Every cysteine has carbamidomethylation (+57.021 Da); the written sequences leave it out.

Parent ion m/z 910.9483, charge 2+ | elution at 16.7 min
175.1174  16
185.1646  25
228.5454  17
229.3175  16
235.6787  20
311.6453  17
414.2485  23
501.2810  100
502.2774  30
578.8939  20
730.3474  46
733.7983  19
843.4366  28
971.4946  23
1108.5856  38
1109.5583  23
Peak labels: 175.1174 y1, 185.1646 a2, 414.2485 y4, 501.2810 y5, 730.3474 y7, 843.4366 y8, 971.4946 y9
First choice: LVQNEEHQLNDSPAAR - fairly high
PTMs: none
Elemental formula: C75H121N25O28
Calculated monoisotopic mass: 1819.8813 Da
Matched intensity: 57%
Bonds covered: 6 of 15
Source protein: Zinc metalloprotease ZmpB (zmpB, Q9L7Q2)
Protein positions: 1248-1263
Protein's organism: Streptococcus pneumoniae
Precursor neutral mass: 1819.882 Da
Order taken from the database: L1-H7, N10-D11, P13-A15

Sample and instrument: The study's record names Streptococcus pneumoniae TIGR4 and Streptococcus pneumoniae D39. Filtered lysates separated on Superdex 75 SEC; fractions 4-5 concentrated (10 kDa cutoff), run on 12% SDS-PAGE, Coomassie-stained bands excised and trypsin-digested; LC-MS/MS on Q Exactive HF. Conditions of this sample: strain: TIGR4; genotype: wild type; material: cell lysate; extract: size-exclusion fractions 4-5, >10 kDa, SDS-PAGE band. The digestion used trypsin. MS instrument: Q Exactive HF.